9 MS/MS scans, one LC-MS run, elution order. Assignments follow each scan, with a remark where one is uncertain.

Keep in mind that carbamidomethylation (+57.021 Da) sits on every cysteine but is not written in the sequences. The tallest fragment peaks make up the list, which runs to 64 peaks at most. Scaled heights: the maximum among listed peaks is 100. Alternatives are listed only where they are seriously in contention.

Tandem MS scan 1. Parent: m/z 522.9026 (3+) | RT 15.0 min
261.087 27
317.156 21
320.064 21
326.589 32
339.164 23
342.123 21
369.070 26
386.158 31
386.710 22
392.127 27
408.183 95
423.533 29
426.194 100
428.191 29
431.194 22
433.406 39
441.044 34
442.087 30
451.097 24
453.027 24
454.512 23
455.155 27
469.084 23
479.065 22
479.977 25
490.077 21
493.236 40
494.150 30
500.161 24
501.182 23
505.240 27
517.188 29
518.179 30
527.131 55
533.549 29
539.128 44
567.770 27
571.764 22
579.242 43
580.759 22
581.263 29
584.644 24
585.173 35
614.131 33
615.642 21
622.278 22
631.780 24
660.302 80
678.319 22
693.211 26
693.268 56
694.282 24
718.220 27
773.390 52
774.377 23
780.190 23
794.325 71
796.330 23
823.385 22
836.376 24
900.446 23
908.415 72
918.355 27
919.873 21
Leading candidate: none found

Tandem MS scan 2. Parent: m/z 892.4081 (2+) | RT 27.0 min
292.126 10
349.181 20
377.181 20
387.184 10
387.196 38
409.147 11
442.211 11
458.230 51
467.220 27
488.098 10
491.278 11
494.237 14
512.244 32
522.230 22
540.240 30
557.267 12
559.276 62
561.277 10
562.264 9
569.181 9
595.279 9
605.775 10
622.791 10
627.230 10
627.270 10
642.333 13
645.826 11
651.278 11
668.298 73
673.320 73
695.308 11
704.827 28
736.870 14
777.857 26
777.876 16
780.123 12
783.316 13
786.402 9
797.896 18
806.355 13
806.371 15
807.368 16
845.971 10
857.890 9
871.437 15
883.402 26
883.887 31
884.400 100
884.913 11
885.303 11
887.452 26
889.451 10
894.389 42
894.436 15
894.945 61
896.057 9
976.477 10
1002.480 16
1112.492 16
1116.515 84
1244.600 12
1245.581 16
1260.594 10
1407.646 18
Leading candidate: ATGFYQNN(+0.98)TLNTAPDR (high)
Assigned peaks:
292.126 10 internal-YQ
349.181 20 ?
377.181 20 b4
387.184 10 ?
387.196 38 y3
409.147 11 ?
442.211 11 ?
458.230 51 y4
467.220 27 ?
488.098 10 ?
491.278 11 ?
494.237 14 ?
512.244 32 a5
522.230 22 b5-H2O
540.240 30 b5
557.267 12 ?
559.276 62 y5
561.277 10 ?
562.264 9 ?
569.181 9 ?
595.279 9 ?
605.775 10 ?
622.791 10 y11²⁺
627.230 10 ?
627.270 10 ?
642.333 13 ?
645.826 11 ?
651.278 11 b6-NH3
668.298 73 b6
673.320 73 y6
695.308 11 y12-H2O²⁺
704.827 28 ?
736.870 14 ?
777.857 26 y13²⁺
777.876 16 ?
780.123 12 ?
783.316 13 ?
786.402 9 y7
797.896 18 ?
806.355 13 ?
806.371 15 y14²⁺
807.368 16 ?
845.971 10 ?
857.890 9 ?
871.437 15 ?
883.402 26 precursor-H2O²⁺
883.887 31 precursor-NH3²⁺
884.400 100 ?
884.913 11 ?
885.303 11 ?
887.452 26 y8
889.451 10 ?
894.389 42 ?
894.436 15 ?
894.945 61 ?
896.057 9 ?
976.477 10 ?
1002.480 16 y9
1112.492 16 ?
1116.515 84 y10
1244.600 12 ?
1245.581 16 ?
1260.594 10 ?
1407.646 18 y12

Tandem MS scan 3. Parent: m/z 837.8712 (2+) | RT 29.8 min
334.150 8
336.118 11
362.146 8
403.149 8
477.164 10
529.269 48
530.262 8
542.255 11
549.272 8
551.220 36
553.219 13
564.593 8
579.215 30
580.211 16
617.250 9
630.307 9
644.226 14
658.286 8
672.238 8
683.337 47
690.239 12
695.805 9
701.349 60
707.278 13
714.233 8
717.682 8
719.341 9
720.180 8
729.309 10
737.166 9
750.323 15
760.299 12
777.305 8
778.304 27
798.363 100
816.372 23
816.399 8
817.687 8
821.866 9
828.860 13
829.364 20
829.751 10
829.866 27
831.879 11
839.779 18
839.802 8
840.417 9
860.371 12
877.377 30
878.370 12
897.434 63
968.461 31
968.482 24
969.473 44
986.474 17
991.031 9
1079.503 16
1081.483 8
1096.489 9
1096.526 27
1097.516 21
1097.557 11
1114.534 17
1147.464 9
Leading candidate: GYDGWQAVD(-18.01)ATPQER (moderate); GYDGWQAVDAT(-18.01)PQER (very low)
Assigned peaks (first sequence):
334.150 8 ?
336.118 11 b3
362.146 8 ?
403.149 8 ?
477.164 10 ?
529.269 48 y4
530.262 8 ?
542.255 11 ?
549.272 8 ?
551.220 36 a5
553.219 13 ?
564.593 8 ?
579.215 30 b5
580.211 16 ?
617.250 9 ?
630.307 9 y5
644.226 14 ?
658.286 8 ?
672.238 8 ?
683.337 47 y6-H2O
690.239 12 b6-NH3
695.805 9 ?
701.349 60 y6
707.278 13 b6
714.233 8 ?
717.682 8 ?
719.341 9 ?
720.180 8 ?
729.309 10 ?
737.166 9 ?
750.323 15 ?
760.299 12 b7-H2O
777.305 8 ?
778.304 27 b7
798.363 100 y7
816.372 23 ?
816.399 8 ?
817.687 8 ?
821.866 9 ?
828.860 13 precursor-H2O²⁺
829.364 20 precursor-NH3²⁺
829.751 10 ?
829.866 27 precursor-NH3²⁺ 13C
831.879 11 ?
839.779 18 ?
839.802 8 ?
840.417 9 ?
860.371 12 ?
877.377 30 b8
878.370 12 ?
897.434 63 y8
968.461 31 ?
968.482 24 y9
969.473 44 ?
986.474 17 ?
991.031 9 ?
1079.503 16 y10-NH3
1081.483 8 ?
1096.489 9 ?
1096.526 27 y10
1097.516 21 ?
1097.557 11 ?
1114.534 17 ?
1147.464 9 ?

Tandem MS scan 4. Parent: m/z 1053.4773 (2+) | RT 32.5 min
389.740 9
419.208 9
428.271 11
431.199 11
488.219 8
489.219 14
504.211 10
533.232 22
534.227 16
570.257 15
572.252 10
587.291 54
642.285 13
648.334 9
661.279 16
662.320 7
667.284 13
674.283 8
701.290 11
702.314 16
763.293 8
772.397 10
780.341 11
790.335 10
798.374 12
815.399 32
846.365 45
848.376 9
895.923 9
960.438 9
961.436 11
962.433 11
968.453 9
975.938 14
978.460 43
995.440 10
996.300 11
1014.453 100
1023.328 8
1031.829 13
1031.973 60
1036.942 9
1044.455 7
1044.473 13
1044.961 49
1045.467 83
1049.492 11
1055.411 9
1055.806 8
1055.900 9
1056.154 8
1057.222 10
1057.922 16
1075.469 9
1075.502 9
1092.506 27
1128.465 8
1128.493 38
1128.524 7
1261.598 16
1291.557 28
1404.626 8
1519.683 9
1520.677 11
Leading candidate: GVCK(+43.01)VDLYNPAGQQDQDR (high)
Assigned peaks:
389.740 9 ?
419.208 9 ?
428.271 11 ?
431.199 11 ?
488.219 8 b4
489.219 14 ?
504.211 10 ?
533.232 22 y4
534.227 16 ?
570.257 15 b5-NH3
572.252 10 ?
587.291 54 b5
642.285 13 ?
648.334 9 ?
661.279 16 y5
662.320 7 ?
667.284 13 ?
674.283 8 ?
701.290 11 ?
702.314 16 b6
763.293 8 ?
772.397 10 ?
780.341 11 ?
790.335 10 ?
798.374 12 b7-NH3
815.399 32 b7
846.365 45 y7
848.376 9 ?
895.923 9 ?
960.438 9 b8-H2O
961.436 11 b8-NH3
962.433 11 b8-NH3 13C
968.453 9 ?
975.938 14 ?
978.460 43 b8
995.440 10 ?
996.300 11 ?
1014.453 100 y9
1023.328 8 ?
1031.829 13 ?
1031.973 60 ?
1036.942 9 ?
1044.455 7 ?
1044.473 13 precursor-H2O²⁺
1044.961 49 precursor-NH3²⁺
1045.467 83 precursor-NH3²⁺ 13C
1049.492 11 ?
1055.411 9 ?
1055.806 8 ?
1055.900 9 ?
1056.154 8 ?
1057.222 10 ?
1057.922 16 ?
1075.469 9 b9-NH3
1075.502 9 ?
1092.506 27 b9
1128.465 8 ?
1128.493 38 y10
1128.524 7 ?
1261.598 16 ?
1291.557 28 y11
1404.626 8 y12
1519.683 9 y13
1520.677 11 y13 13C

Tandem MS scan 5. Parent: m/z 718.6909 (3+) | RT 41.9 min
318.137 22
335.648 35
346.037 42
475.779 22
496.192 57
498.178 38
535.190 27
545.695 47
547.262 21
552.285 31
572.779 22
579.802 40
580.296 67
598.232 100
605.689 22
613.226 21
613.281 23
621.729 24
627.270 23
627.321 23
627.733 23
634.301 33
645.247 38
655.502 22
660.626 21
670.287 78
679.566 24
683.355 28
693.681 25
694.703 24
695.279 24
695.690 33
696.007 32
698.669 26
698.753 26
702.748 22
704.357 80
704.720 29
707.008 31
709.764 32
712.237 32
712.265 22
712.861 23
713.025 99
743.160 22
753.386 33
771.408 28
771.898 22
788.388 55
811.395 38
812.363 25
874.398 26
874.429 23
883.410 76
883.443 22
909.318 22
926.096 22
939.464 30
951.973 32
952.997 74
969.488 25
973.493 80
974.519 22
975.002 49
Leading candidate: AHSSMVGVNLPHKASGFLMK(+43.01) (very low); AHSSMVGVNLPHK(+43.01)ASGFLMK (very low)
Assigned peaks (first sequence):
318.137 22 ?
335.648 35 b7²⁺
346.037 42 ?
475.779 22 ?
496.192 57 b5-H2O
498.178 38 ?
535.190 27 ?
545.695 47 ?
547.262 21 b11²⁺
552.285 31 ?
572.779 22 ?
579.802 40 y10²⁺
580.296 67 ?
598.232 100 ?
605.689 22 ?
613.226 21 ?
613.281 23 b6
621.729 24 ?
627.270 23 ?
627.321 23 ?
627.733 23 ?
634.301 33 ?
645.247 38 ?
655.502 22 ?
660.626 21 ?
670.287 78 b7
679.566 24 ?
683.355 28 ?
693.681 25 ?
694.703 24 ?
695.279 24 ?
695.690 33 ?
696.007 32 ?
698.669 26 ?
698.753 26 ?
702.748 22 ?
704.357 80 ?
704.720 29 ?
707.008 31 ?
709.764 32 ?
712.237 32 ?
712.265 22 ?
712.861 23 ?
713.025 99 precursor-NH3³⁺
743.160 22 ?
753.386 33 ?
771.408 28 y14²⁺
771.898 22 ?
788.388 55 ?
811.395 38 ?
812.363 25 ?
874.398 26 ?
874.429 23 ?
883.410 76 b9
883.443 22 ?
909.318 22 ?
926.096 22 ?
939.464 30 ?
951.973 32 ?
952.997 74 ?
969.488 25 ?
973.493 80 y18²⁺
974.519 22 ?
975.002 49 ?

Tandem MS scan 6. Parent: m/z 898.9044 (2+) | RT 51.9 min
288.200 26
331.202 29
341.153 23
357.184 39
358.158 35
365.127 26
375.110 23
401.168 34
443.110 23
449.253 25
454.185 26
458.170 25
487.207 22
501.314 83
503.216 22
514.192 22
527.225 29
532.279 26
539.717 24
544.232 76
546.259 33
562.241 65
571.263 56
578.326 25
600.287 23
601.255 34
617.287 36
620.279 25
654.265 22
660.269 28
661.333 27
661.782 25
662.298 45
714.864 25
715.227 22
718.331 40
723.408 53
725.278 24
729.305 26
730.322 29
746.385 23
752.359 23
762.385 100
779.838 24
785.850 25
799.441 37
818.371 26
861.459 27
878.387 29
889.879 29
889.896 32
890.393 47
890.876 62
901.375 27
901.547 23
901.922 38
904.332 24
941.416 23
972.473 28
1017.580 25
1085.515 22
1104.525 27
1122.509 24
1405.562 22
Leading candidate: EVEFGMCT(-18.01)VTCGIGVR (high)
Assigned peaks:
288.200 26 ?
331.202 29 y3
341.153 23 ?
357.184 39 ?
358.158 35 b3
365.127 26 ?
375.110 23 internal-MCT(-18.01)
401.168 34 ?
443.110 23 ?
449.253 25 ?
454.185 26 ?
458.170 25 ?
487.207 22 b4-H2O
501.314 83 y5
503.216 22 ?
514.192 22 ?
527.225 29 ?
532.279 26 ?
539.717 24 ?
544.232 76 b5-H2O
546.259 33 ?
562.241 65 b5
571.263 56 ?
578.326 25 ?
600.287 23 ?
601.255 34 ?
617.287 36 ?
620.279 25 ?
654.265 22 ?
660.269 28 ?
661.333 27 y6
661.782 25 ?
662.298 45 ?
714.864 25 ?
715.227 22 ?
718.331 40 ?
723.408 53 ?
725.278 24 ?
729.305 26 ?
730.322 29 ?
746.385 23 ?
752.359 23 ?
762.385 100 y7
779.838 24 ?
785.850 25 ?
799.441 37 ?
818.371 26 ?
861.459 27 y8
878.387 29 ?
889.879 29 ?
889.896 32 precursor-H2O²⁺
890.393 47 precursor-NH3²⁺
890.876 62 ?
901.375 27 ?
901.547 23 ?
901.922 38 ?
904.332 24 ?
941.416 23 ?
972.473 28 ?
1017.580 25 ?
1085.515 22 ?
1104.525 27 y10
1122.509 24 ?
1405.562 22 ?

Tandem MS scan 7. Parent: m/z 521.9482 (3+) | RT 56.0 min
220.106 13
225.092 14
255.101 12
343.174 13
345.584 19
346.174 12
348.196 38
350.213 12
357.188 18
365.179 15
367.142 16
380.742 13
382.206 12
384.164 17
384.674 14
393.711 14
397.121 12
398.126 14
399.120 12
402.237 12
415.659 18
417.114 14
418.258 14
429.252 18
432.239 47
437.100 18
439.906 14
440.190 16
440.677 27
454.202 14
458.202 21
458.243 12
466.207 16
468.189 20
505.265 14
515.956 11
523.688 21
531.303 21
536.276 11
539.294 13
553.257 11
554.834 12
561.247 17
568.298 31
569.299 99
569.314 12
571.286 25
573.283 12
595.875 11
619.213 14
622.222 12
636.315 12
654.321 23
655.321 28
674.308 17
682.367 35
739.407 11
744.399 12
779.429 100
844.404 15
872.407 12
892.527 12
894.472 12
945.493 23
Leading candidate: SLS(-18.01)GMLTLPLHVGEK (moderate); SLSGMLT(-18.01)LPLHVGEK (very low)
Assigned peaks (first sequence):
220.106 13 ?
225.092 14 ?
255.101 12 ?
343.174 13 ?
345.584 19 ?
346.174 12 internal-MLT
348.196 38 ?
350.213 12 internal-LHV
357.188 18 ?
365.179 15 ?
367.142 16 ?
380.742 13 ?
382.206 12 ?
384.164 17 ?
384.674 14 ?
393.711 14 ?
397.121 12 ?
398.126 14 ?
399.120 12 ?
402.237 12 ?
415.659 18 ?
417.114 14 ?
418.258 14 ?
429.252 18 ?
432.239 47 y4
437.100 18 ?
439.906 14 ?
440.190 16 b5-H2O
440.677 27 ?
454.202 14 ?
458.202 21 b5
458.243 12 ?
466.207 16 ?
468.189 20 ?
505.265 14 ?
515.956 11 ?
523.688 21 ?
531.303 21 ?
536.276 11 ?
539.294 13 ?
553.257 11 ?
554.834 12 ?
561.247 17 ?
568.298 31 ?
569.299 99 y5
569.314 12 ?
571.286 25 b6
573.283 12 ?
595.875 11 ?
619.213 14 ?
622.222 12 ?
636.315 12 ?
654.321 23 b7-H2O
655.321 28 ?
674.308 17 ?
682.367 35 y13²⁺
739.407 11 ?
744.399 12 ?
779.429 100 y7
844.404 15 ?
872.407 12 ?
892.527 12 ?
894.472 12 ?
945.493 23 ?

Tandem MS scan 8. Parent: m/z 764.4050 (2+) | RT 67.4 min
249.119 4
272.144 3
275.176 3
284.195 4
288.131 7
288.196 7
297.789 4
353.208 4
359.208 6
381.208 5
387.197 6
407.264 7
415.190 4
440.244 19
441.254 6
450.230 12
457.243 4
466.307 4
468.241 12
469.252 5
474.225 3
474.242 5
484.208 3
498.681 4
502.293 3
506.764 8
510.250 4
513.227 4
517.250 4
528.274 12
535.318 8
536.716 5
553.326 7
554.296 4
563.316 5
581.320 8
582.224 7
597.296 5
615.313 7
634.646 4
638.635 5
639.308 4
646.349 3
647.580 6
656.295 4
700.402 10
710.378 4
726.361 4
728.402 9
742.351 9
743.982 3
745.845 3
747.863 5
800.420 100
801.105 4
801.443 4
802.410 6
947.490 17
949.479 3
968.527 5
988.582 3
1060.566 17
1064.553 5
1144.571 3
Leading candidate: SIN(-17.03)GILFPGGSVDLR (very low)
Assigned peaks:
249.119 4 ?
272.144 3 ?
275.176 3 ?
284.195 4 internal-GIL
288.131 7 ?
288.196 7 y2
297.789 4 ?
353.208 4 ?
359.208 6 ?
381.208 5 internal-IN(-17.03)GI
387.197 6 ?
407.264 7 ?
415.190 4 ?
440.244 19 a5
441.254 6 ?
450.230 12 b5-H2O
457.243 4 ?
466.307 4 ?
468.241 12 b5
469.252 5 ?
474.225 3 ?
474.242 5 y9²⁺
484.208 3 ?
498.681 4 ?
502.293 3 y4
506.764 8 ?
510.250 4 ?
513.227 4 internal-PGGSVD
517.250 4 ?
528.274 12 ?
535.318 8 ?
536.716 5 ?
553.326 7 a6
554.296 4 ?
563.316 5 b6-H2O
581.320 8 b6
582.224 7 ?
597.296 5 ?
615.313 7 ?
634.646 4 ?
638.635 5 ?
639.308 4 ?
646.349 3 y6
647.580 6 ?
656.295 4 ?
700.402 10 ?
710.378 4 b7-H2O
726.361 4 ?
728.402 9 b7
742.351 9 ?
743.982 3 ?
745.845 3 ?
747.863 5 ?
800.420 100 y8
801.105 4 ?
801.443 4 ?
802.410 6 ?
947.490 17 y9
949.479 3 ?
968.527 5 ?
988.582 3 ?
1060.566 17 y10
1064.553 5 ?
1144.571 3 ?

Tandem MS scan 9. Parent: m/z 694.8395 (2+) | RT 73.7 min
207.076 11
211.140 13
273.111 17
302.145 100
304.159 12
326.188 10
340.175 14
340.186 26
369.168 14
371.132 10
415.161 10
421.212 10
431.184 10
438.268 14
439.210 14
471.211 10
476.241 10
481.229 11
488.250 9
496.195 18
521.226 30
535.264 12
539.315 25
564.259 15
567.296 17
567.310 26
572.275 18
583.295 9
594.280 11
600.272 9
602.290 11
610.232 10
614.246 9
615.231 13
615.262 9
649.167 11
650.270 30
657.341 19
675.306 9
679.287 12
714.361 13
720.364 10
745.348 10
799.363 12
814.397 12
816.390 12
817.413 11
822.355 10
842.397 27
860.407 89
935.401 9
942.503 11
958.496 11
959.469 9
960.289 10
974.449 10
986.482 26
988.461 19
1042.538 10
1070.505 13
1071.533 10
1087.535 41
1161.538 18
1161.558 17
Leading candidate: GGIPLEFGSQTPW (very high)
Assigned peaks:
207.076 11 ?
211.140 13 ?
273.111 17 ?
302.145 100 y2
304.159 12 ?
326.188 10 ?
340.175 14 ?
340.186 26 internal-PLE
369.168 14 ?
371.132 10 ?
415.161 10 ?
421.212 10 ?
431.184 10 ?
438.268 14 b5
439.210 14 ?
471.211 10 ?
476.241 10 ?
481.229 11 ?
488.250 9 ?
496.195 18 ?
521.226 30 ?
535.264 12 ?
539.315 25 a6
564.259 15 ?
567.296 17 ?
567.310 26 b6
572.275 18 ?
583.295 9 ?
594.280 11 ?
600.272 9 y5-H2O
602.290 11 ?
610.232 10 ?
614.246 9 ?
615.231 13 ?
615.262 9 ?
649.167 11 ?
650.270 30 ?
657.341 19 ?
675.306 9 y6
679.287 12 ?
714.361 13 ?
720.364 10 ?
745.348 10 ?
799.363 12 ?
814.397 12 ?
816.390 12 ?
817.413 11 ?
822.355 10 ?
842.397 27 ?
860.407 89 ?
935.401 9 ?
942.503 11 ?
958.496 11 a10
959.469 9 ?
960.289 10 ?
974.449 10 ?
986.482 26 b10
988.461 19 ?
1042.538 10 ?
1070.505 13 b11-NH3
1071.533 10 ?
1087.535 41 b11
1161.538 18 ?
1161.558 17 y10

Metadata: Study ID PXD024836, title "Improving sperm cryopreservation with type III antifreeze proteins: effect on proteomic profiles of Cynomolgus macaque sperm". The sample: organism: Macaca fascicularis; material: sperm. Digestion protease: trypsin. The spectra were recorded on timsTOF Pro.